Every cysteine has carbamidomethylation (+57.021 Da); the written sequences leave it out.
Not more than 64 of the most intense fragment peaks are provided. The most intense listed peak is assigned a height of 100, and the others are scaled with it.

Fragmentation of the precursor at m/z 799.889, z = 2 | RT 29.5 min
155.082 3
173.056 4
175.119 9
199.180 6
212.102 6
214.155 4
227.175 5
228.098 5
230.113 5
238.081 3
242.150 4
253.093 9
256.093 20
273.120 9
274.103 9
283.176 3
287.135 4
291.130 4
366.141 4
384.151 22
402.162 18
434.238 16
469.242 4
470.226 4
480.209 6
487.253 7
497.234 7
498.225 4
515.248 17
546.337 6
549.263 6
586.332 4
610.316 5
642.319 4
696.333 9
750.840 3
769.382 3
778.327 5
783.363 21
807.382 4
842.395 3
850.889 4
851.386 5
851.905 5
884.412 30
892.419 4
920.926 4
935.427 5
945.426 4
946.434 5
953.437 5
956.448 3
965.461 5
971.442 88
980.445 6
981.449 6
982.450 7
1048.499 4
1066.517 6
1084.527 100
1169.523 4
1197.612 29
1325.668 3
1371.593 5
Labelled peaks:
b2 173.06
y1 175.12
int(IL-CO) 199.18
int(TQ-H2O) 212.10
int(QI-CO) 214.16
int(IL) 227.18
int(TQ) 230.11
int(QI) 242.15
b3-H2O 256.09
b3 274.10
int(GTQ) 287.14
b4-H2O 384.15
b4 402.16
y4 434.24
a5 487.25
b5-H2O 497.23
b5-NH3 498.23
b5 515.25
y5 549.26
b6-H2O 610.32
y6 696.33
y7 783.36
y8 884.41
y9-H2O 953.44
y9 971.44
y10-H2O 1066.52
y10 1084.53
y11 1197.61
y12 1325.67
Candidates:
  DGTQILSTSFDSTAR - 0.99
Mods: none
Calculated monoisotopic mass: 1597.7584 Da
Matched intensity: 74%
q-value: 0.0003
Precursor neutral mass: 1597.763 Da

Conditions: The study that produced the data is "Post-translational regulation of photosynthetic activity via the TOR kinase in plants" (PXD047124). The analysed material came from Nicotiana benthamiana. Experimental condition: material: leaf; treatment: vehicle (DMSO). Protease used: trypsin. Acquisition: HCD on Q Exactive.